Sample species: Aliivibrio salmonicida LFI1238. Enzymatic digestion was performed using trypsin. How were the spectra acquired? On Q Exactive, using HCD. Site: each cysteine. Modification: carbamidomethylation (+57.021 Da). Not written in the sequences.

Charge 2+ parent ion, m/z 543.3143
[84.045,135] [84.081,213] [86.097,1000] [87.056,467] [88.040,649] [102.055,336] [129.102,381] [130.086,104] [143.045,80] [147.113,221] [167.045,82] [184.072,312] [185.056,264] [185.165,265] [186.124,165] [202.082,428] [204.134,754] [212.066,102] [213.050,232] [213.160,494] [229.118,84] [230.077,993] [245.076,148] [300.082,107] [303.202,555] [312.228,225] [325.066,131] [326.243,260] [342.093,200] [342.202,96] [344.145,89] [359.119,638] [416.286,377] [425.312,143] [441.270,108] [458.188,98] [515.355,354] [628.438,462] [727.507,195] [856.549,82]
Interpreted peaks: 84.045: immonium E-H2O | 84.081: immonium K-NH3 | 86.097: immonium L/I | 87.056: a1 | 88.040: immonium D | 102.055: immonium E | 129.102: y1-H2O | 130.086: y1-NH3 | 147.113: y1 | 185.165: internal VI-CO | 186.124: y2-H2O | 202.082: a2 | 204.134: y2 | 212.066: b2-H2O | 213.050: b2-NH3 | 213.160: internal VI | 229.118: internal EV | 230.077: b2 | 245.076: internal DE | 303.202: y3 | 312.228: internal VIV | 326.243: internal IVL | 342.093: b3-NH3 | 342.202: internal EVI | 344.145: internal DEV | 359.119: b3 | 416.286: y4 | 425.312: internal VIVL | 441.270: internal EVIV | 458.188: b4 | 515.355: y5 | 628.438: y6 | 727.507: y7 | 856.549: y8
Putative IDs: {"NDEVIVLVGK": "99%"}
Modifications: none
Molecular formula: C48H84N12O16
Share of listed intensity explained: 92%
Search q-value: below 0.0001
Species: Aliivibrio salmonicida
Neutral mass: 1084.614 Da
Order taken from the database: N1-D2